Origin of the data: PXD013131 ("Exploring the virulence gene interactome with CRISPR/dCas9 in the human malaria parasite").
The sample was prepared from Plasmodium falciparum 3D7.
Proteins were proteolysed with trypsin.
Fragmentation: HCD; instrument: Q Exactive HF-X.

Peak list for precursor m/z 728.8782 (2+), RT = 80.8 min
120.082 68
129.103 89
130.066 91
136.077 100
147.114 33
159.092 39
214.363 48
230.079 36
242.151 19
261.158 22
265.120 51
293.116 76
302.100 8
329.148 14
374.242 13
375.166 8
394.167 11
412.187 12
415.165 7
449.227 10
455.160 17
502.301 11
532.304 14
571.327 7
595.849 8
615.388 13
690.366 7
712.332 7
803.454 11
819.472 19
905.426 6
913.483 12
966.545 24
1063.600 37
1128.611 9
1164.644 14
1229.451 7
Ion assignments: {"y1 +K": 147.114, "y2 +N": 261.158, "y3 +I": 374.242, "y4 +Q": 502.301, "y5 +L": 615.388, "y7 +GF": 819.472, "y8 +F": 966.545, "y9 +P": 1063.600, "y9^2": 532.304, "y10 +T": 1164.644, "b2 +YE": 293.116, "b3 +T": 394.167, "y1-H2O": 129.103, "a2": 265.120, "int. LQ": 242.151, "int. PFGFLQ": 690.366, "immonium F": 120.082, "immonium Y": 136.077}
Candidate sequences: {"YETPFGFLQINK": 0.99}
Modified residues: none
Mass error: +1.4 ppm
Intensity explained: 64%
Bond coverage: 9 of 11
Source protein: Memo-like protein (PF3D7_0417500.1, C0H4B1)
Protein positions: 93-104
Protein's organism: Plasmodium falciparum
Order taken from the database: Y1-E2, G6-F7